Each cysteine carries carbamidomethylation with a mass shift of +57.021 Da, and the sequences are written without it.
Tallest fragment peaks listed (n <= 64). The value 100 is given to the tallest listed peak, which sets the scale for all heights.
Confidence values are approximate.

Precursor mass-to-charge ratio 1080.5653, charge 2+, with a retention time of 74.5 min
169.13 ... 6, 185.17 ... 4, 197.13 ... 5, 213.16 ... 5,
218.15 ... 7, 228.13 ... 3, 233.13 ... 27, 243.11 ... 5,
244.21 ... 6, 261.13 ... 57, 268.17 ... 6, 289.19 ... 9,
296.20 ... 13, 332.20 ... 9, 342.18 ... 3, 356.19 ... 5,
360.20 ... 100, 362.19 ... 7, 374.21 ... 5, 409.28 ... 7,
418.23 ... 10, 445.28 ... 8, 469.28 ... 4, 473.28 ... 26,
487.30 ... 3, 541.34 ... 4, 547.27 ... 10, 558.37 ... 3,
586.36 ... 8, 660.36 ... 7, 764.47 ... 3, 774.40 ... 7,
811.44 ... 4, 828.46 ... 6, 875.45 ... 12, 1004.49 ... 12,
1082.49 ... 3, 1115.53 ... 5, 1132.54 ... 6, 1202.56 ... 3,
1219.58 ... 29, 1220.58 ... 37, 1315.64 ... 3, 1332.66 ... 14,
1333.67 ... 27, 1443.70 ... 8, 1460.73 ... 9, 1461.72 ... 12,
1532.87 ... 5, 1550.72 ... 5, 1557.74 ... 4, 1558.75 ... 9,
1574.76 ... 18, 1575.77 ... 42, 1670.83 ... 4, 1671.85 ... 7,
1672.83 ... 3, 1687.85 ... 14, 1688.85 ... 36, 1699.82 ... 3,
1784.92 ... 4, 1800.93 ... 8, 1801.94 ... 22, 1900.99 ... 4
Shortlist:
- M[Oxidation]LVILNQLSQETNLEEAAK 0.99
Mods: oxidation on M1
Molecular formula: C92H158N24O33S
Theoretical neutral mass: 2159.1144 Da
Error: +0.8 ppm
Matched intensity: 73%
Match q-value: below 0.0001
Measured neutral mass: 2159.116 Da
Ions assigned: 185.17 int(LV-CO), 197.13 b(2)-CH4SO, 213.16 int(LV), 218.15 y(2), 228.13 int(LN), 233.13 a(2), 243.11 int(NQ), 261.13 b(2), 289.19 y(3), 296.20 b(3)-CH4SO, 332.20 a(3), 342.18 b(3)-H2O, 356.19 int(LNQ), 360.20 b(3), 409.28 b(4)-CH4SO, 418.23 y(4), 445.28 a(4), 469.28 int(ILNQ), 473.28 b(4), 547.27 y(5), 558.37 a(5), 586.36 b(5), 660.36 y(6), 764.47 b(7)-CH4SO, 774.40 y(7), 811.44 b(7)-NH3, 828.46 b(7), 875.45 y(8), 1004.49 y(9), 1115.53 y(10)-NH3, 1132.54 y(10), 1202.56 y(11)-NH3, 1219.58 y(11), 1220.58 y(11) isotope, 1315.64 y(12)-NH3, 1332.66 y(12), 1443.70 y(13)-NH3, 1460.73 y(13), 1461.72 y(13) isotope, 1557.74 y(14)-NH3, 1574.76 y(14), 1670.83 y(15)-NH3, 1687.85 y(15), 1800.93 y(16)

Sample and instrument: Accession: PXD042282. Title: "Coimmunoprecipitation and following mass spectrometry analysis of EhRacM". The sample was taken from Entamoeba histolytica HM-1:IMSS. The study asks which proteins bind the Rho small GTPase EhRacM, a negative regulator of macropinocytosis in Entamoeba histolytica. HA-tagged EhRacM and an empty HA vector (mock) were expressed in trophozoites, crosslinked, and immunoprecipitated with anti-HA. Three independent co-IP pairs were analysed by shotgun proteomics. Experimental condition: strain: HM-1:IMSS; material: trophozoites; genotype: HA-EhRacM overexpression; treatment: DSP crosslinking; medium: BIS medium; extract: anti-HA co-immunoprecipitation eluate. Digestion: trypsin. Note that the instrument was Orbitrap Fusion Lumos.